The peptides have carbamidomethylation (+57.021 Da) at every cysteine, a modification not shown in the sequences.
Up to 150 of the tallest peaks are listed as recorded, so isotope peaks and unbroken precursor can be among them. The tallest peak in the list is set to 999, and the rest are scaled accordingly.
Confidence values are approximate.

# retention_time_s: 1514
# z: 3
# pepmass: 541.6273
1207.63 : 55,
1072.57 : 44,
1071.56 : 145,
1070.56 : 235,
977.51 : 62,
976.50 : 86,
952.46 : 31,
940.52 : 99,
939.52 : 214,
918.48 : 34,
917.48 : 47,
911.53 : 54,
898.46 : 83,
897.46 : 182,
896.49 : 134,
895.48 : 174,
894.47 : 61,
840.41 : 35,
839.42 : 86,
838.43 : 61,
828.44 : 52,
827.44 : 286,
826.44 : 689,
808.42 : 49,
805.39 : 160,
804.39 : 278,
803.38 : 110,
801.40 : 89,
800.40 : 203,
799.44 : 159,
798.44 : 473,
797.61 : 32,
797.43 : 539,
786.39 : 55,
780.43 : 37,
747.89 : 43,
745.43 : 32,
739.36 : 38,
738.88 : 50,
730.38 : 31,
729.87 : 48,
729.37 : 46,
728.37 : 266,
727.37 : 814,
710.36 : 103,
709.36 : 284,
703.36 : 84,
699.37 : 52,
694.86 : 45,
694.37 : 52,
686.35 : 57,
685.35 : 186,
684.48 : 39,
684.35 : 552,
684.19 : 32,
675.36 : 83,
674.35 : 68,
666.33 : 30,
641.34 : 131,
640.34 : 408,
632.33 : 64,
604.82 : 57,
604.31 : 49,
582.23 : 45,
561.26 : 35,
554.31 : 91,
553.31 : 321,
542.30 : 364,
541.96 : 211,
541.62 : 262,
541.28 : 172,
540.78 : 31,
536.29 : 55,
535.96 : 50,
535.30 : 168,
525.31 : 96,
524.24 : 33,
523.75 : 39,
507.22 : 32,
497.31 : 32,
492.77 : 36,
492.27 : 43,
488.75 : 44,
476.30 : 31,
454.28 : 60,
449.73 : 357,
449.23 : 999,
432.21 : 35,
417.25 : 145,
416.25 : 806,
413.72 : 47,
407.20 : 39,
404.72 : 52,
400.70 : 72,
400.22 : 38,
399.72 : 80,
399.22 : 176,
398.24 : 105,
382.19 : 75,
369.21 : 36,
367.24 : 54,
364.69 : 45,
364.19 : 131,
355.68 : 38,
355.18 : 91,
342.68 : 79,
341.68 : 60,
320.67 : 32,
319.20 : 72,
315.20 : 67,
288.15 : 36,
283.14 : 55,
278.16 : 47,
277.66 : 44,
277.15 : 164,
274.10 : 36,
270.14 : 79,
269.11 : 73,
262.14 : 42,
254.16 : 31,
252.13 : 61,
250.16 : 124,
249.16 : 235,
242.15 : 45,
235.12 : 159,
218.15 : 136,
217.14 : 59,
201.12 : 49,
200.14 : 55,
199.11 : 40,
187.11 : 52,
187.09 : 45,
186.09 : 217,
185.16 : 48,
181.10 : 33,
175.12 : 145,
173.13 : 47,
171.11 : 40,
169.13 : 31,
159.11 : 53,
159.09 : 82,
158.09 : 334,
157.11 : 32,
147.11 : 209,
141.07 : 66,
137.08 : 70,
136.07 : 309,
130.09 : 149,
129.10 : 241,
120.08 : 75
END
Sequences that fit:
* RPISADSVIMHPTAK - 99%
Modifications: none; Elemental formula: C70H119N21O21S; Theoretical neutral mass: 1621.8610 Da; Error: -0.6 ppm; Bond coverage: 13 of 14; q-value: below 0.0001; Neutral mass: 1621.860 Da; Residues the ladder does not order: R1-P2
Peaks accounted for: 727.37 b_7+, 416.25 y_4+, 826.44 b_8+, 684.35 y_6+, 797.43 y_7+, 798.44 a_8+, 640.34 b_6+, 553.31 y_5+, 827.44 b_8+ iso1, 709.36 b_7-H2O+, 728.37 b_7+ iso1, 541.62 parent+++, 129.10 y_1-H2O+, 1070.56 b_10+, 939.52 b_9+, 541.96 parent+++ iso1, 147.11 y_1+, 685.35 y_6+ iso1, 399.22 y_7++, 535.30 y_5-H2O+, 277.15 y_5++, 235.12 int(HP), 799.44 a_8+ iso1, 130.09 y_1-NH3+, 175.12 b_3-H2O++, 417.25 y_4+ iso1, 1071.56 b_10+ iso1, 218.15 y_2+, 364.19 b_7++, 641.34 b_6+ iso1, 398.24 y_4-H2O+, 710.36 b_7-H2O+ iso1, 940.52 b_9+ iso1, 525.31 b_5+, 554.31 y_5+ iso1, 355.18 b_7-H2O++, 703.36 b_13++, 399.72 y_7++ iso1, 342.68 y_6++, 270.14 int(PTA), 382.19 int(IMH), 269.11 int(MH), 319.20 y_3+, 252.13 int(PTA-H2O), 454.28 b_4+, 200.14 y_2-H2O+, 1207.63 b_11+, 911.53 a_9+, 367.24 b_3+, 159.11 int(SV-CO), 699.37 a_7+, 694.37 b_13-H2O++, 404.72 b_8-H2O++, 828.44 b_8+ iso2, 187.11 int(SV), 738.88 b_14++, 604.31 b_11++, 808.42 b_8-H2O+, 201.12 y_2-NH3+, 729.87 b_14-H2O++, 413.72 b_8++, 729.37 b_7+ iso2, 277.66 y_5++ iso1, 1072.57 b_10+ iso2, 492.27 y_9++, 199.11 int(PT), 171.11 int(PT-CO), 407.20 int(HPTA), 355.68 b_7-H2O++ iso1, 400.22 y_7++ iso2, 369.21 int(PISA), 274.10 int(SAD), 181.10 int(PT-H2O), 497.31 a_5+, 320.67 b_6++, 254.16 b_2+, 730.38 b_14-H2O++ iso1, 666.33 y_6-H2O+

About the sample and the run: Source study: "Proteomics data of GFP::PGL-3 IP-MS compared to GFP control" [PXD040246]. The sample originates from Caenorhabditis elegans. Sample conditions: material: embryos; treatment: heat stress (26 °C); extract: GFP-Trap immunoprecipitation. Proteins were cut into peptides with trypsin. The instrument was Orbitrap Exploris 480, and the fragmentation method was HCD.